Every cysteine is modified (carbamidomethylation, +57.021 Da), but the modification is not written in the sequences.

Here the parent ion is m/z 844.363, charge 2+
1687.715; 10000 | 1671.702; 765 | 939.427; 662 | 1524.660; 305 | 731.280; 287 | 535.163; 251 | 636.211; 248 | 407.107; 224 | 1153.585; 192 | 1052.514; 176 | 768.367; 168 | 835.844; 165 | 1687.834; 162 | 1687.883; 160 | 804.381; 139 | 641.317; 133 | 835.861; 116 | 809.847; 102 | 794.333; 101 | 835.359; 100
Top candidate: YY[+79.9663]QTIGNHASYYK (95%)
Modifications: phosphorylation on Y2 | Chemical formula: C75H103N18O25P | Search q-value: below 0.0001 | Protein match: 26S proteasome non-ATPase regulatory subunit 13 (PSMD13, Q9UNM6) | Position in protein: 162-174 | Observed mass: 1686.711 Da
Assigned peaks:
b2	407.107
b3	535.163
b4	636.211
y11²⁺	641.317
b5-H2O	731.280
y6	768.367
prec-H2O²⁺	835.359
prec-NH3²⁺	835.844
prec-H2O²⁺ isotope	835.861
y8	939.427
y9	1052.514
y10	1153.585
y12	1524.660
prec	1687.715

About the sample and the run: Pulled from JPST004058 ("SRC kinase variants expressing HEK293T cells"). Species sampled: Homo sapiens. The sample: strain: HEK293T; material: cell lysate; extract: TiO2 phosphopeptide enrichment. Proteolytic enzyme: trypsin.